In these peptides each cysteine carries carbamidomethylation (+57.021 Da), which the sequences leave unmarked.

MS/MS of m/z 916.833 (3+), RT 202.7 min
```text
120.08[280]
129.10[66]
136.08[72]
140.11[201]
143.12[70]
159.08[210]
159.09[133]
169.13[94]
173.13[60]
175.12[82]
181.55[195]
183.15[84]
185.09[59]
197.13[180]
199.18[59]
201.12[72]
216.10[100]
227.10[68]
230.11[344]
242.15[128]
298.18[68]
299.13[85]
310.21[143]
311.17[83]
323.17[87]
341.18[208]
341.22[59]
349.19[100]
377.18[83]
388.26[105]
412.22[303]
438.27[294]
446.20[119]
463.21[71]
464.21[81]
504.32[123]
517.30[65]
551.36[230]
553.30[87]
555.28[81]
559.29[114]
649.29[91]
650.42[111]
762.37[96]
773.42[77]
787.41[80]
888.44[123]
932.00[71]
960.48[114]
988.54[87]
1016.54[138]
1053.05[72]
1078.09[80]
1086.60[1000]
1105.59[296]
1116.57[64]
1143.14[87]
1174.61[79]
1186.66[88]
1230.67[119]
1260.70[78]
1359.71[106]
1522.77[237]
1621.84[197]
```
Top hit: TGAFSIPVIQIVYETLKDQQEGK(prop)K (0.90)
Modified residues: propionylation on K23
Chemical formula: C125H202N30O39
Calculated monoisotopic mass: 2747.4745 Da
Bonds covered: 16 of 23
Taxon: Homo sapiens
Measured neutral mass: 2747.477 Da
Order not shown by the fragments: T1-G2, P7-V8, Q10-I11, T15-L16, G22-K24
Marked peaks: 120.08 -> imm. F, 129.10 -> y1-H2O, 136.08 -> imm. Y, 159.08 -> b2, 169.13 -> PV-CO internal, 173.13 -> SI-CO internal, 197.13 -> PV internal, 201.12 -> SI internal, 230.11 -> b3, 242.15 -> IQ internal, 298.18 -> SIP internal, 310.21 -> IPV internal, 341.22 -> VIQ internal, 349.19 -> a4, 377.18 -> b4, 388.26 -> y3, 438.27 -> PVIQ internal, 446.20 -> b5-H2O, 464.21 -> b5, 517.30 -> y4, 551.36 -> PVIQI internal, 559.29 -> b6-H2O, 650.42 -> PVIQIV internal, 773.42 -> b8, 888.44 -> y7, 932.00 -> y15++, 988.54 -> b18++, 1016.54 -> y8, 1078.09 -> y18-NH3++, 1086.60 -> y18++, 1143.14 -> y19++, 1186.66 -> y20++, 1230.67 -> y10, 1359.71 -> y11, 1522.77 -> y12, 1621.84 -> y13

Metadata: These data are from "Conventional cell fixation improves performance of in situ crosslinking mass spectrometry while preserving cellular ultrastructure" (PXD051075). Organisms in this study: Escherichia coli and Homo sapiens. Recorded for this sample: strain: A549; material: cells; treatment: 4% formaldehyde fixation; dose: 1 mM labeling reagent; time: 30 min labeling; medium: Ham's F-12K with 10% FBS. Protein cleavage by trypsin. Which instrument and fragmentation? Orbitrap Eclipse and HCD.